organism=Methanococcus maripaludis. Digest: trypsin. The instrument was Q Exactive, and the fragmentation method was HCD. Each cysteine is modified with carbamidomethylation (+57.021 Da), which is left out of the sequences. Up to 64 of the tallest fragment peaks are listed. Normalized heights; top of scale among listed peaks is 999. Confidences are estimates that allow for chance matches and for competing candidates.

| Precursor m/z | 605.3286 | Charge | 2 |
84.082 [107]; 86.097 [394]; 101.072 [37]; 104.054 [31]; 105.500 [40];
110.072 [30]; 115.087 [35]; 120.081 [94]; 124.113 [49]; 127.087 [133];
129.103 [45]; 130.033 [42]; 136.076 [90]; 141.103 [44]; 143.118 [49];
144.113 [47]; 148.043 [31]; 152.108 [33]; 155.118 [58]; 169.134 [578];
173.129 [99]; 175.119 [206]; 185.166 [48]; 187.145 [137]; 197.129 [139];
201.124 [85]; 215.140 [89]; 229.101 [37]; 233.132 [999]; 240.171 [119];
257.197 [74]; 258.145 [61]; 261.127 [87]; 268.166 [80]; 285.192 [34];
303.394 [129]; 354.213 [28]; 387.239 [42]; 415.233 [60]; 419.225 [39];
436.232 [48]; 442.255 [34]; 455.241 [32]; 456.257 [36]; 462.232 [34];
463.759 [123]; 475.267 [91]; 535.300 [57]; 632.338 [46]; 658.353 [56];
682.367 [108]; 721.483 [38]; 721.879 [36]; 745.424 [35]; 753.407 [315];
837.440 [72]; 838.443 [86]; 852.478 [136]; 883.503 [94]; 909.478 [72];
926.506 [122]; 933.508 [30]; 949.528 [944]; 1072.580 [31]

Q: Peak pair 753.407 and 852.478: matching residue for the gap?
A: Delta = 99.071; match: valine (V) (residue mass 99.068).

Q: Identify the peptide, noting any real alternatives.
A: M[Oxidation]IPVAFVFNR (confidence 99%)

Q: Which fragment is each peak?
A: 233.132 -> a2, 949.528 -> y8, 86.097 -> L/I immonium, 753.407 -> y6, 175.119 -> y1, 197.129 -> b2-CH4SO, 852.478 -> y7, 682.367 -> y5, 120.081 -> F immonium, 475.267 -> y8++, 261.127 -> b2, 268.166 -> int. PVA, 415.233 -> int. PVAF, 535.300 -> y4, 436.232 -> y3, 104.054 -> M immonium

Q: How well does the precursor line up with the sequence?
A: +4.2 ppm, based on a calculated m/z of 605.3261.

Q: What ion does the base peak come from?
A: The peak at m/z 233.132 comes from a2, that is, the first 2 residues (MI), charge 1+, minus CO.

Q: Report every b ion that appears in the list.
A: b2.

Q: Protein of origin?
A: Chemotaxis protein CheA (HNP85_000631, A0A8T4CL67), residues 605 to 614; it is shared, with other genes numbering 12.